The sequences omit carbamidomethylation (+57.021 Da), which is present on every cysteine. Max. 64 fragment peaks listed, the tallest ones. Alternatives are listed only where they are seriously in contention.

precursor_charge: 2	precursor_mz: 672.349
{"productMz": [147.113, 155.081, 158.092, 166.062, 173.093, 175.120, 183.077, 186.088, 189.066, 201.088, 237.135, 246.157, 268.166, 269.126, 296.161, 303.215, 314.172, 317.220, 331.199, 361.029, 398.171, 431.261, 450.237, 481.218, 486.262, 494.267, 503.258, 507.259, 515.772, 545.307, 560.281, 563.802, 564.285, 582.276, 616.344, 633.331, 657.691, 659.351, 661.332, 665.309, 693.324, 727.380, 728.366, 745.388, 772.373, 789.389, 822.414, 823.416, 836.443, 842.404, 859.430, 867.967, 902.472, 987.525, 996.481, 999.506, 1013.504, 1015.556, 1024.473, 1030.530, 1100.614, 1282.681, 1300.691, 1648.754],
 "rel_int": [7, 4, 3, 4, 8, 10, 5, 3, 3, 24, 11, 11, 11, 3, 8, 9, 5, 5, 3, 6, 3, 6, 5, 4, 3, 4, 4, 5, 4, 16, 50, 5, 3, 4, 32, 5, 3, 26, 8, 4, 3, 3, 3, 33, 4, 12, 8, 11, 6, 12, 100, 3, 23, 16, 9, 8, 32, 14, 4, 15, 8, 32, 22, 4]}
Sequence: EAIK[+43.0058]NEANNGLK
Confidence: 90%
PTMs: carbamylation on K4 | Calculated mass: 1342.6841 Da | Matched intensity: 46% | Bond coverage: 9 of 11 | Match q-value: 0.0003 | Observed mass: 1342.683 Da | Residues the ladder does not order: E1-A2, G10-L11
Peak labels: 859.430 y_8 | 745.388 y_7 | 616.344 y_6 | 1013.504 y_9-NH3 | 201.088 b_2 | 545.307 y_5 | 1030.530 y_9 | 842.404 y_8-NH3 | 296.161 b_3-H2O | 173.093 a_2 | 147.113 y_1 | 431.261 y_4 | 183.077 b_2-H2O | 314.172 b_3 | 507.259 y_9-NH3 2+ | 563.802 y_10-NH3 2+ | 317.220 y_3 | 515.772 y_9 2+ | 186.088 int. AN | 158.092 int. AN-CO | 727.380 y_7-H2O | 728.366 b_6

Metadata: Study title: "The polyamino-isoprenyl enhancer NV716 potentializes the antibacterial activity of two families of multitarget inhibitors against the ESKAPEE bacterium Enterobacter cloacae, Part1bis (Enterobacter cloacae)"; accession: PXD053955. The sample material stems from Enterobacter cloacae. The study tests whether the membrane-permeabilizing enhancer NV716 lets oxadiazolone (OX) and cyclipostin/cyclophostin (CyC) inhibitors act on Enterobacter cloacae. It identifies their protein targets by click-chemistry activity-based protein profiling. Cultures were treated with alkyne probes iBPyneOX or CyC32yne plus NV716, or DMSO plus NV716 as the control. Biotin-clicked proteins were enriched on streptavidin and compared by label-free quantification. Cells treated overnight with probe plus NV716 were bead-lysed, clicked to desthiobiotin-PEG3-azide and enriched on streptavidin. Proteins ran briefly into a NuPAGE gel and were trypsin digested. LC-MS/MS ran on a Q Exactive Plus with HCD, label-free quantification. Recorded for this sample: strain: ATCC 23355; material: cell lysate; extract: streptavidin enrichment of click-labelled proteins. The enzyme used for digestion was trypsin. Acquired on Q Exactive Plus. Where isotope peaks gave a fragment's charge, it was converted to its singly charged m/z.